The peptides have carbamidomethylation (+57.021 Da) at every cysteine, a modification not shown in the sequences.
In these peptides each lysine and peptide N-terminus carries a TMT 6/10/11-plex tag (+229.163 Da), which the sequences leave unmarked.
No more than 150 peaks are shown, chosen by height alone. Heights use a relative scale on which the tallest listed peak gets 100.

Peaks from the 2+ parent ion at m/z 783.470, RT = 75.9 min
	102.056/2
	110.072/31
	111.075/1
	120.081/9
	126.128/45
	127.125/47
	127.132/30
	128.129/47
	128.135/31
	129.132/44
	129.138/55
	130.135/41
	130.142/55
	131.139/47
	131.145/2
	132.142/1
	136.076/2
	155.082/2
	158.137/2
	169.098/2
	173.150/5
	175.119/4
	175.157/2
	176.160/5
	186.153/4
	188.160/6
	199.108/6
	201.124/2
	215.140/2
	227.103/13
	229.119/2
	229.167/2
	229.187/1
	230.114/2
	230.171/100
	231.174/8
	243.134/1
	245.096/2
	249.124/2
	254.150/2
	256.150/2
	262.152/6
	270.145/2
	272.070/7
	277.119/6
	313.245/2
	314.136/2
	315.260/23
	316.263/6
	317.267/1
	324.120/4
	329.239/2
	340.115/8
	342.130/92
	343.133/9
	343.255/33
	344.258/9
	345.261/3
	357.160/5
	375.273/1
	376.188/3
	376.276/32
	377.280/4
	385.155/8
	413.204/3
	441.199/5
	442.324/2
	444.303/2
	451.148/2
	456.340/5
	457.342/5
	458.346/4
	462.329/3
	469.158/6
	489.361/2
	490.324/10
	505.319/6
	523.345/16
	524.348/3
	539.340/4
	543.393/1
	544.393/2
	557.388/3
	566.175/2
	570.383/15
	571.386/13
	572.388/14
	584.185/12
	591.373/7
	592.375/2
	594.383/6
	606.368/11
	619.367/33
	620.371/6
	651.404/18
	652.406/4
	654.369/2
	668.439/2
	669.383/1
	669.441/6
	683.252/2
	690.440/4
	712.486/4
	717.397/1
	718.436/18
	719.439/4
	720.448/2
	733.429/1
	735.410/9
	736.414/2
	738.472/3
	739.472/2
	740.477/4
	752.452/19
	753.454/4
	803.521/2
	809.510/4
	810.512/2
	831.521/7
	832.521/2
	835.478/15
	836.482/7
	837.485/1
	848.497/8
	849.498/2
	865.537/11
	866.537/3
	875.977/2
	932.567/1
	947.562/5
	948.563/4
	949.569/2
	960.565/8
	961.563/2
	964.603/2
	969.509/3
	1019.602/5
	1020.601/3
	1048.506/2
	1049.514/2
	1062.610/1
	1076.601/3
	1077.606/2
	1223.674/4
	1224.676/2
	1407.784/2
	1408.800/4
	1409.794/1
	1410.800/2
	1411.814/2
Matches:
1. LFEVIETEK | 99%
Modifications: only the fixed ones
Elemental formula: C67[13C]8H122N12[15N]2O21
Calculated monoisotopic mass: 1564.9118 Da
Cleavages seen: 8 of 8
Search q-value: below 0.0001
Neutral mass: 1564.925 Da
Assignments: 102.056 is immonium E, 120.081 is immonium F, 126.128 is reporter ion, 127.125 is reporter ion, 127.132 is reporter ion, 128.129 is reporter ion, 128.135 is reporter ion, 129.132 is reporter ion, 129.138 is reporter ion, 130.135 is reporter ion, 130.142 is reporter ion, 131.139 is reporter ion, 131.145 is reporter ion, 132.142 is reporter ion 13C, 230.171 is intact tag, 231.174 is intact tag 13C, 315.260 is a1, 316.263 is a1 13C, 317.267 is a1 13C2, 343.255 is b1, 344.258 is b1 13C, 345.261 is b1 13C2, 376.188 is internal FEV, 376.276 is y1, 377.280 is y1 13C, 462.329 is a2, 490.324 is b2, 505.319 is y2, 591.373 is a3, 592.375 is a3 13C, 606.368 is y3, 619.367 is b3, 620.371 is b3 13C, 690.440 is a4, 717.397 is y4-H2O, 718.436 is b4, 719.439 is b4 13C, 720.448 is b4 13C2, 735.410 is y4, 736.414 is y4 13C, 803.521 is a5, 831.521 is b5, 832.521 is b5 13C, 848.497 is y5, 849.498 is y5 13C, 932.567 is a6, 947.562 is y6, 948.563 is y6 13C, 949.569 is y6 13C2, 960.565 is b6, 961.563 is b6 13C, 1076.601 is y7, 1077.606 is y7 13C, 1223.674 is y8, 1224.676 is y8 13C

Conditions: organism=Mus musculus. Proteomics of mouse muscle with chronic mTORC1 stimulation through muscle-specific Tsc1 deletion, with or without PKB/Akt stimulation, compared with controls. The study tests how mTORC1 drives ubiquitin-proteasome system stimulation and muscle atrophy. Sample details: material: skeletal muscle. Digested with trypsin. The instrument used was Q Exactive HF.